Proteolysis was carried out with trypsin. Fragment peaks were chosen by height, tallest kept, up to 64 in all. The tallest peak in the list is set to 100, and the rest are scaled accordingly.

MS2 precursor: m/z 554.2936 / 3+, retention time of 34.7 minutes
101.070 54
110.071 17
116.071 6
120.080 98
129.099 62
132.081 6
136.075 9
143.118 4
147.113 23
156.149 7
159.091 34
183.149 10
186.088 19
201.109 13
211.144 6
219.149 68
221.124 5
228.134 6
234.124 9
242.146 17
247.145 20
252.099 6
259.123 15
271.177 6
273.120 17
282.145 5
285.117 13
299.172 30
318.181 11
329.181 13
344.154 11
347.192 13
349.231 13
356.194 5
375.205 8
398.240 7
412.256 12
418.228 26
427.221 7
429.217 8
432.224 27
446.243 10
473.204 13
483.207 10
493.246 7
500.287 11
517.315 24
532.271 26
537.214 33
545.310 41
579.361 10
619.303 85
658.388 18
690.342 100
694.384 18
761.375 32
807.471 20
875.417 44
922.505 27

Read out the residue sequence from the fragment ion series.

Given a precursor m/z of 554.2936 and a charge of 3+, the neutral mass equals 1659.859 Da.

From the C-terminus, the y series, with water plus one proton (19.018) as its origin:
y1 147.113: +128.095 = K
y3 347.192: +200.079 = a gap (could be A + E, or C + P, in either order)
y4 418.228: +71.036 = A
y5 532.271: +114.043 = N
y6 619.303: +87.032 = S
y7 690.342: +71.039 = A
y8 761.375: +71.033 = A
y9 875.417: +114.042 = N
Remaining mass between the last y ion and MH+: 785.45 = an unread stretch

The b ions, taken from the N-terminus, build up from a proton (1.007):
b2 247.145: +246.138 = a gap (could be F + V, in either order)
b3 375.205: +128.060 = Q
b4 432.224: +57.019 = G
b5 545.310: +113.086 = L/I
b6 658.388: +113.078 = L/I

The complement of y 875.417 lies 128.07 from b 658.388: Q

Partial sequence: {246.138}QGLLQNAASNA{200.079}K. L is written for L/I.

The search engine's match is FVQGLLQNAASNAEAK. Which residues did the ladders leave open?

The gap of 246.138 is FV, calculated 246.137.
The gap of 200.079 is EA, calculated 200.080.
Its calculated mass is 1659.858 Da, and the precursor gives 1659.859.

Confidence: very strong, 99%
What each peak is: immonium Q 101.070, immonium F 120.080, y1 147.113, int QG 186.088, y4-NH3 2+ 201.109, a2 219.149, int VQ 228.134, b2 247.145, int ASN 273.120, int QGL 299.172, y3-H2O 329.181, int NAAS 344.154, y3 347.192, int LQN 356.194, b3 375.205, int VQGL 398.240, int QGLL 412.256, y4 418.228, b4 432.224, y10-H2O 2+ 493.246, a5 517.315, y5 532.271, b5 545.310, y6 619.303, b6 658.388, y7 690.342, y8 761.375, y9 875.417